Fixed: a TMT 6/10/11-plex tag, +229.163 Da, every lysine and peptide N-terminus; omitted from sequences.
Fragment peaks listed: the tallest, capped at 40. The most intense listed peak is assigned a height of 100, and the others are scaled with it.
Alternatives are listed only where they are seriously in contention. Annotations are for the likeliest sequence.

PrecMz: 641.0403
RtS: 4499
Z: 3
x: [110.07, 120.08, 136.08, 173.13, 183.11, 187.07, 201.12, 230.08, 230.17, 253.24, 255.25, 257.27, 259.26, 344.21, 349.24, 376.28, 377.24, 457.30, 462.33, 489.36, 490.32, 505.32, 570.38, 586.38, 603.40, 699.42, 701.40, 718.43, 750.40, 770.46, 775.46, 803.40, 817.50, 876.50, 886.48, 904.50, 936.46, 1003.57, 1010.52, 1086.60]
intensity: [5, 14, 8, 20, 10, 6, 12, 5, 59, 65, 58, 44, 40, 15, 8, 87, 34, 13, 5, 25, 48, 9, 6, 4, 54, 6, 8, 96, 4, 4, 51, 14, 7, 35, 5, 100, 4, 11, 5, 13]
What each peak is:
376.28 y(1)
489.36 y(2)
817.50 y(5)
377.24 b(1)
490.32 b(2)
603.40 b(3)
718.43 b(4)
775.46 b(5)
904.50 b(6)
1003.57 b(7)
586.38 y(3)-NH3
701.40 y(4)-NH3
886.48 b(6)-H2O
1086.60 b(8)-H2O
349.24 a(1)
462.33 a(2)
876.50 a(6)
173.13 int VT-CO
183.11 int VT-H2O
187.07 int GE
201.12 int VT
230.08 int DN
120.08 imm(F)
230.17 intact tag
Sequence: FLLDGEVTVDNIK, probability 99%
Modified residues: only the fixed ones
Bond coverage: 10 of 12
Measured neutral mass: 1920.099 Da

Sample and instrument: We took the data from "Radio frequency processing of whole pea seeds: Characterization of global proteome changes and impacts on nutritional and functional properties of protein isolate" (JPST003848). The sample under study is from Lathyrus oleraceus subsp. oleraceus. The sample: material: seed protein isolate. Protein cleavage by trypsin. The mass spectrometer used for acquisition was Q Exactive.